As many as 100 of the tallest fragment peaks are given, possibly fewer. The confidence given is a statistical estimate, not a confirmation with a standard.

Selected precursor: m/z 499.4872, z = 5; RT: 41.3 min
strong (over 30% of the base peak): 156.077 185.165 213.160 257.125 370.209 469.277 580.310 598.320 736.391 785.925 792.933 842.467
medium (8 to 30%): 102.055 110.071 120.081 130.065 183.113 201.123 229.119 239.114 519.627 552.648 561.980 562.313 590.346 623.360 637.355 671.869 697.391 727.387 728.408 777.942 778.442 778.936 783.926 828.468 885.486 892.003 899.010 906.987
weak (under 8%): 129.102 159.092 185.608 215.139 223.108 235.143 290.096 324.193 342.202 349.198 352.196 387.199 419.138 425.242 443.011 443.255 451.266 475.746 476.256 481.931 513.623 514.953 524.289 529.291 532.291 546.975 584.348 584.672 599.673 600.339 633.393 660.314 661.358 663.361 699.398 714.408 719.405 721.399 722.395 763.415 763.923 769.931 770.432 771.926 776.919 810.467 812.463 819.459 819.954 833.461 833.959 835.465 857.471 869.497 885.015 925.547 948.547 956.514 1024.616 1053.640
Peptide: IVETRPLSKLKCWELVEVLTH (almost certain, 99%)
Elemental formula: C114H189N29O31S
Mass error: +6.9 ppm
Intensity explained: 60%
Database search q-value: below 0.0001
Fragment matches: y1 (156.08), y2 (257.13), y3 (370.21), y3^2+ (185.61), y4 (469.28), y4^2+ (235.14), y5 (598.32), y6 (697.39), y6^2+ (349.20), y7 (810.47), y14^3+ (562.31), b2 (213.16), b3 (342.20), b4 (443.26), b9 (1024.62), b13^2+ (777.94), b14^2+ (842.47), b14^3+ (561.98), b15^2+ (899.01), b15^3+ (599.67), b16^2+ (948.55), y2-H2O (239.11), y3-H2O (352.20), y4-H2O (451.27), y5-H2O (580.31), b3-H2O (324.19), b4-H2O (425.24), b14-H2O^2+ (833.46), b14-NH3^2+ (833.96), a2 (185.17), int LS-H2O (183.11), int LS (201.12), int LT (215.14), int VE (229.12), int CW (290.10), int ETR (387.20), int CWE (419.14), imm. E (102.06), imm. H (110.07), imm. W (159.09), b13^2+ M+1 (778.44)

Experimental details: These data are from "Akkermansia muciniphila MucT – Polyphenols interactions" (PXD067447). Source organism: Akkermansia muciniphila ATCC BAA-835. The sample was digested using trypsin. For these measurements the instrument was Orbitrap Exploris 480 and fragmentation was done by HCD.